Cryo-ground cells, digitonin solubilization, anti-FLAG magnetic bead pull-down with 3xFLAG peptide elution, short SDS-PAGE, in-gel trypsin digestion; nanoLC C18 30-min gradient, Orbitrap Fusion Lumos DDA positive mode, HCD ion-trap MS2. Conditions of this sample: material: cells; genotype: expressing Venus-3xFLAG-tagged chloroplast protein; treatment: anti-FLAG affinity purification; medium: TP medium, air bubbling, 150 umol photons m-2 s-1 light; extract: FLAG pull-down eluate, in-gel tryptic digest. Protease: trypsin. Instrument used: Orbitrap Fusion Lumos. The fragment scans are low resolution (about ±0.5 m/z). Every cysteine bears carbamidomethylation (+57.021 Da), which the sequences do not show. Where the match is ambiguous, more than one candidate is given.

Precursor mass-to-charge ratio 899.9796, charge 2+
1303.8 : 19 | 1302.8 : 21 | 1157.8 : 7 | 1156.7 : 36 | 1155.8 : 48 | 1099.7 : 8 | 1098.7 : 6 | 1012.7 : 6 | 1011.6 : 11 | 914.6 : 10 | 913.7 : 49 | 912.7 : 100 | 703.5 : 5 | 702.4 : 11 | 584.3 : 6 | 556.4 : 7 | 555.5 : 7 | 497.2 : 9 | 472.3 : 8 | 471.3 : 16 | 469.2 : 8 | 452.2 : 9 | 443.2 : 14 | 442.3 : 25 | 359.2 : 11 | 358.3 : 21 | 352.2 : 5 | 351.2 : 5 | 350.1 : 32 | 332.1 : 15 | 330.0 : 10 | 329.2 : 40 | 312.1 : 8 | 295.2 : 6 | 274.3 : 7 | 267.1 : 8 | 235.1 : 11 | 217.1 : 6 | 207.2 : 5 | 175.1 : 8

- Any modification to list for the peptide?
  No, none to report.

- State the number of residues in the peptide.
  16 residues.

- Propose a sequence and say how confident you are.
  FSDFFGSVPIFIIPGR
Estimated probability: 99%

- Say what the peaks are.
  y8 912.7
y8 iso1 913.7
y11 1155.8
y3 329.2
y11 iso1 1156.7
b3 350.1
y4 442.3
y12 1302.8
y12 iso1 1303.8
b3-H2O 332.1
y9 1011.6
y6 702.4
b2 235.1
b4 497.2
a4 469.2
y3-NH3 312.1
y1 175.1
y5 555.5
y9 iso1 1012.7
y10 1098.7
b2-H2O 217.1
y6 iso1 703.5
b3 iso1 351.2
a2 207.2